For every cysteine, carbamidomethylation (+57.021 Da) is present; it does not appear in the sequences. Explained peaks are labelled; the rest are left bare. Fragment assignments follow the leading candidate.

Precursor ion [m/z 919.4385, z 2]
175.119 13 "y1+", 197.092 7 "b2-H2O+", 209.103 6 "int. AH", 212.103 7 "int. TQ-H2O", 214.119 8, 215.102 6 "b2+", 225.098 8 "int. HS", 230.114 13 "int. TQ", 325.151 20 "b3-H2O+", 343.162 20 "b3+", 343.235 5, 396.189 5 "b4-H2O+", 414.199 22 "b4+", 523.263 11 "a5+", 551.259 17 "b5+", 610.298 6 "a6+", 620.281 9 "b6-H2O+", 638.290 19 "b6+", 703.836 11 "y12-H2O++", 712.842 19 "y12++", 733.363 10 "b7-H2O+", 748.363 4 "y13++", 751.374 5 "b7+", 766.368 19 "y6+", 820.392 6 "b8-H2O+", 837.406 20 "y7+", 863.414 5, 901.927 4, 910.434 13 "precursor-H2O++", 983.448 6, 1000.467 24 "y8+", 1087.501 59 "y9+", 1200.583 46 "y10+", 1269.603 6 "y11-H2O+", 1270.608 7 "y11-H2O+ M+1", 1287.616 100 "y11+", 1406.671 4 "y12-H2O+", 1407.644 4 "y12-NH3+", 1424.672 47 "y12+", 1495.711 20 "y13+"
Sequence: [Acetyl]-ATQAHSLSYAGCNFLR (near certain, 99%)
Cleavages seen: 10 of 15; Species: Homo sapiens; Neutral mass: 1836.862 Da

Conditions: The sample was prepared from Homo sapiens. Conditions of this sample: strain: HEK-293T; material: cells; genotype: Flag-CDK4 overexpression; treatment: anti-Flag immunoprecipitation; time: 48 h after transfection; extract: Flag M2-agarose pull-down, SDS-PAGE. Cleaved with trypsin. The mass spectrometer used was Orbitrap Fusion Lumos, with HCD as the fragmentation method.